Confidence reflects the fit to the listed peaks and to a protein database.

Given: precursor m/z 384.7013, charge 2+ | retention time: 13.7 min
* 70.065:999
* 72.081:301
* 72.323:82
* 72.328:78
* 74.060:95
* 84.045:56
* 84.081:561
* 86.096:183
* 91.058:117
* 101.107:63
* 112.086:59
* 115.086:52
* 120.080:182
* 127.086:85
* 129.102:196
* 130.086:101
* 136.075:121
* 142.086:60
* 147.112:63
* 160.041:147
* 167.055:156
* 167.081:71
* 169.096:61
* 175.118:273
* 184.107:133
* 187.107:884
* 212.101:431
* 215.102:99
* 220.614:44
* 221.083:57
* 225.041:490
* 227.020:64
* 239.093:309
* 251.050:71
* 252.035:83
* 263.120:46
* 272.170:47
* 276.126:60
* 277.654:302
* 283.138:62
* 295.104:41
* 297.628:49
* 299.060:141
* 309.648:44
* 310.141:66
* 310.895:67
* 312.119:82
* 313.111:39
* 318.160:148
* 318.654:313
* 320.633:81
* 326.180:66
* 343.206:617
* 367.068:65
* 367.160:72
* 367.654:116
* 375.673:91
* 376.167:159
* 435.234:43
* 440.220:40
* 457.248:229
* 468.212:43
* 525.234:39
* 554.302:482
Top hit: DVPNPAR (moderate, 80%)
Assignments: 70.065 = immonium P | 187.107 = a2 | 343.206 = y3 | 554.302 = y5 | 212.101 = internal PN | 277.654 = y5^2+ | 72.081 = immonium V | 175.118 = y1 | 457.248 = y4 | 184.107 = internal PN-CO | 215.102 = b2 | 326.180 = y3-NH3 | 283.138 = internal NPA | 169.096 = internal PA | 112.086 = immonium R-NH3 | 220.614 = y4-NH3^2+ | 440.220 = y4-NH3

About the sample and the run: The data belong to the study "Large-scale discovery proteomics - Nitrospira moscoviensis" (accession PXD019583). Sample from Nitrospira moscoviensis. Conditions of this sample: run type: fraction series; strain: M-1; genome: NZ_CP011801.1; material: cells; medium: NOB mineral salts medium with nitrite; setting: membrane bioreactor, steady state; extract: soluble protein fraction, high pH reversed-phase fractionated; fraction: high pH fraction 1. Protein digestion was performed with trypsin. These spectra were measured on Q Exactive.